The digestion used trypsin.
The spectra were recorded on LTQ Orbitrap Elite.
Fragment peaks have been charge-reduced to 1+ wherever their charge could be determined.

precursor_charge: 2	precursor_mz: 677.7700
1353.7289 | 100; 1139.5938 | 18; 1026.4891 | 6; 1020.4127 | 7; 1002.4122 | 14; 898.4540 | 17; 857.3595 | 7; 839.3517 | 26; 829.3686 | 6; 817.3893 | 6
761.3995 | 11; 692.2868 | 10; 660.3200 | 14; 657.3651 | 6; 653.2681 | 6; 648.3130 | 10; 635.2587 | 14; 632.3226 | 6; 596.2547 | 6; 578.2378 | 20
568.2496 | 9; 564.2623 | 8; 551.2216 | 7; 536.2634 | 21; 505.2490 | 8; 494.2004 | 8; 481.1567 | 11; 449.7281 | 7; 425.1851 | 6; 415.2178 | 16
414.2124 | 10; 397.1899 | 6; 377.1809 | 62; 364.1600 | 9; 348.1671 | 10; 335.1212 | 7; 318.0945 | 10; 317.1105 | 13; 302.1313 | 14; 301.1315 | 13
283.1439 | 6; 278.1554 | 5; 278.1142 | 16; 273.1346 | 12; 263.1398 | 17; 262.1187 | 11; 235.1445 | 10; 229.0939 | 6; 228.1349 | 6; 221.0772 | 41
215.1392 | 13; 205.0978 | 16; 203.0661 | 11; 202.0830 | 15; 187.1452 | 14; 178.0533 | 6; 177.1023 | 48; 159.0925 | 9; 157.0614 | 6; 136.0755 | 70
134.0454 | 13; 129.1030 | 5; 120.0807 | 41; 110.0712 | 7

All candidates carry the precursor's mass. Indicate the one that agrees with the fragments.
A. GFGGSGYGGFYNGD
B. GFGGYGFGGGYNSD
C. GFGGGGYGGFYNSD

C; GFGGGGYGGFYNSD.

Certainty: 0.99
Interpreted peaks:
mz,ion
136.0755,immonium Y
177.1023,a2
221.0772,y2
120.0807,immonium F
839.3517,b10-H2O
578.2378,b7-H2O
278.1142,int. YN
205.0978,b2
202.0830,int. NS
1002.4122,b11-H2O
635.2587,b8-H2O
134.0454,y1
301.1315,b4-H2O
317.1105,y3-H2O
481.1567,y4-NH3
203.0661,y2-H2O
262.1187,b3
318.0945,y3-NH3
692.2868,b9-H2O
568.2496,a7
857.3595,b10
335.1212,y3
1020.4127,b11
653.2681,b8
829.3686,a10
425.1851,int. FYN
596.2547,b7
229.0939,int. GGGG